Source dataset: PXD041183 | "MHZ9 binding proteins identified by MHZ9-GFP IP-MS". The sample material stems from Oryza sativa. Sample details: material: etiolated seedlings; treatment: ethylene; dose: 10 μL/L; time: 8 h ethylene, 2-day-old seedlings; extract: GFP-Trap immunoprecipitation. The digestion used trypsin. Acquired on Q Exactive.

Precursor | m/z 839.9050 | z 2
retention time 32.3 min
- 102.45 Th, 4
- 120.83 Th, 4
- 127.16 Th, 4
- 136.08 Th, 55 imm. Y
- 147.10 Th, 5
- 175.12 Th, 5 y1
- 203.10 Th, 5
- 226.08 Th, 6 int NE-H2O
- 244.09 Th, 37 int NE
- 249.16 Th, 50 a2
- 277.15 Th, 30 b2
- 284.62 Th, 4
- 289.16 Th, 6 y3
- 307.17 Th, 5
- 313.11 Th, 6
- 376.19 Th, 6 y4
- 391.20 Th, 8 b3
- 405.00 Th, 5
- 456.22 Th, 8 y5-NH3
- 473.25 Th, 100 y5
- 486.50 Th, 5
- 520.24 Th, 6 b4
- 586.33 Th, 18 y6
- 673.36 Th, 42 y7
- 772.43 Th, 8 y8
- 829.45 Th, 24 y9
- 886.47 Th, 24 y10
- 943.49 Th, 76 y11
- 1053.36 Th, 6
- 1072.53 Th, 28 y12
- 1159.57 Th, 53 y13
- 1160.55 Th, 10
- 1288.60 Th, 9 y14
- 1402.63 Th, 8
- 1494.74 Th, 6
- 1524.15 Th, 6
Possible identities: {"YLNESEGGGVSLPSGGR": "99%"}
PTMs: none | Elemental formula: C70H111N21O27 | Calculated mass: 1677.7958 Da | Error: -0.2 ppm | Matched intensity: 88% | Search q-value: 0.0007 | Precursor neutral mass: 1677.795 Da